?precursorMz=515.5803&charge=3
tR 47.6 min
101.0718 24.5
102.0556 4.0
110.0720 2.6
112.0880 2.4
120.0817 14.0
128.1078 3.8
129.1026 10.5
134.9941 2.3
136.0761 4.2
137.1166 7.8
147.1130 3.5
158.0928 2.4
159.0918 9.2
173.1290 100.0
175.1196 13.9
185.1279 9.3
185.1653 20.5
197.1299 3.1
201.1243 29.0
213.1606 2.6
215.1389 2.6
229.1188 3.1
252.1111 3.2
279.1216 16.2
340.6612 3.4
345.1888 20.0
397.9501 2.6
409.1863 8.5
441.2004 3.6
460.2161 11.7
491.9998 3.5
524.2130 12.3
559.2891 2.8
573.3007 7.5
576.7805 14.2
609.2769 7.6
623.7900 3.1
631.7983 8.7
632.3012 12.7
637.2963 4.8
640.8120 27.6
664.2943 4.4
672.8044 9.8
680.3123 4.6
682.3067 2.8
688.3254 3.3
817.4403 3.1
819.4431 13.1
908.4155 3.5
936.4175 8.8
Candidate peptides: {"TVQSLEIDLDSM(+15.99)R plus a sodium ion in place of a proton (+21.982 Da), site not determined": 0.90}
Peak labels: imm Q 101.0718; imm R-NH3 112.0880; y1-NH3 158.0928; a2 173.1290; y1 175.1196; b2 201.1243; y3-CH4SO 345.1888; y3 409.1863; y4-CH4SO 460.2161; y4 524.2130; y5-CH4SO 573.3007; y5 637.2963; y11-CH4SO 2+ 640.8120; y11-NH3 2+ 664.2943; y11 2+ 672.8044; b6 680.3123; y6-CH4SO 688.3254; b8 908.4155

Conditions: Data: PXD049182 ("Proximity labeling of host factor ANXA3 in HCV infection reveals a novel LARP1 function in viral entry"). Sample conditions: organism: Homo sapiens; hepatitis C virus; strain: Huh7.5; material: cell lysate streptavidin pull-down; extract: biotinylated proteins, streptavidin enrichment, in-gel trypsin digest. Proteolysis: trypsin. The instrument in this experiment was Q Exactive; ions were fragmented by HCD.